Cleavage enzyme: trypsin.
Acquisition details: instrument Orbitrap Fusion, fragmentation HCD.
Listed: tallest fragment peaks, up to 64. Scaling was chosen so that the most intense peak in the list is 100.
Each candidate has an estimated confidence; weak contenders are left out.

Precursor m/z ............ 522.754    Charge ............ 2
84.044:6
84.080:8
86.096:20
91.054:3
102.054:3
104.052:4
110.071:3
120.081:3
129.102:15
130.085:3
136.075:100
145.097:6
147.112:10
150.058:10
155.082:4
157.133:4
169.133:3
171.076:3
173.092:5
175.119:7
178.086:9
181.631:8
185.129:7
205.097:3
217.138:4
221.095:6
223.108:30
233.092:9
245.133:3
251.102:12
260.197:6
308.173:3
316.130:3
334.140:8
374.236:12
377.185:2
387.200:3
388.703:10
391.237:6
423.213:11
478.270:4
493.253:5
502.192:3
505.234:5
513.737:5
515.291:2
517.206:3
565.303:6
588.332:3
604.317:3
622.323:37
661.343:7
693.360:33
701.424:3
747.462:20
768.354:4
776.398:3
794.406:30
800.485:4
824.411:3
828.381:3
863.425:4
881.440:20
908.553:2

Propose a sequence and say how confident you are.
YSTAGSSMLK
Confidence in the match: 99%

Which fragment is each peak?
immonium K-NH3 (84.080), immonium L/I (86.096), immonium M (104.052), y1-H2O (129.102), y1-NH3 (130.085), immonium Y (136.075), internal-TA-CO (145.097), y1 (147.112), internal-TA-H2O (155.082), internal-TA (173.092), internal-ML-CO (217.138), a2 (223.108), b2-H2O (233.092), internal-ML (245.133), b2 (251.102), y2 (260.197), b3-H2O (334.140), y8-H2O^2 (388.703), y3 (391.237), y4 (478.270), y5 (565.303), y6-H2O (604.317), y6 (622.323), y7 (693.360), y8-H2O (776.398), y8 (794.406), y9-H2O (863.425), y9 (881.440)

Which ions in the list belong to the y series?
y1, y2, y3, y4, y5, y6, y7, y8 and y9.

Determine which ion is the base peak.
That peak, m/z 136.075, is immonium Y: the immonium ion of tyrosine.

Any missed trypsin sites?
No missed sites.

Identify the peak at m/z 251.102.
The annotation at m/z 251.102 is b2, which stands for the first 2 residues (YS), charge 1+.